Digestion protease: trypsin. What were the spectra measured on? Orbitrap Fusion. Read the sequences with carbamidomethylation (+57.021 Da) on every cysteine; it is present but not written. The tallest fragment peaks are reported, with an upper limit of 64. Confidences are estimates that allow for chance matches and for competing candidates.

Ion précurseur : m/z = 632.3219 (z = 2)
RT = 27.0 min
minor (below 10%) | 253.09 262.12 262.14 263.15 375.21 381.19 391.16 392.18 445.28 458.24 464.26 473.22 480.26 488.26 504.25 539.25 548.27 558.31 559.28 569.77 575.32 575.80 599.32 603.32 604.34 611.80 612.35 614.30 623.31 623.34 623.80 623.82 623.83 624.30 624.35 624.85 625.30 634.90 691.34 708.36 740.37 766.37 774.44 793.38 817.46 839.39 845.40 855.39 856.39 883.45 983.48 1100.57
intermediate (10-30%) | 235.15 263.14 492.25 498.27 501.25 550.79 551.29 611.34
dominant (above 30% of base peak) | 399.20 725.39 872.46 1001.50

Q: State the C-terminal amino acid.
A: K, lysine.

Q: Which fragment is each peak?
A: 262.14 [y2 +DK], 399.20 [y3 +H], 498.27 [y4 +V], 611.34 [y5 +L], 725.39 [y6 +N], 872.46 [y7 +F], 1001.50 [y8 +E], 501.25 [y8^2+], 1100.57 [y9 +V], 550.79 [y9^2+], 263.14 [b2 +YV], 392.18 [b3 +E], 539.25 [b4 +F], 766.37 [b6 +NL], 559.28 [b9^2+ +VHD], 381.19 [y3-H2O], 480.26 [y4-H2O], 708.36 [y6-NH3], 983.48 [y8-H2O], 492.25 [y8-H2O^2+], 235.15 [a2], 623.31 [p-H2O^2+], 623.82 [p-NH3^2+], 253.09 [internal-HD], 262.12 [internal-FN], 391.16 [internal-EFN], 464.26 [internal-NLVH], 504.25 [internal-EFNL]

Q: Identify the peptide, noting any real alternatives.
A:
1. YVEFNLVHDK - 0.99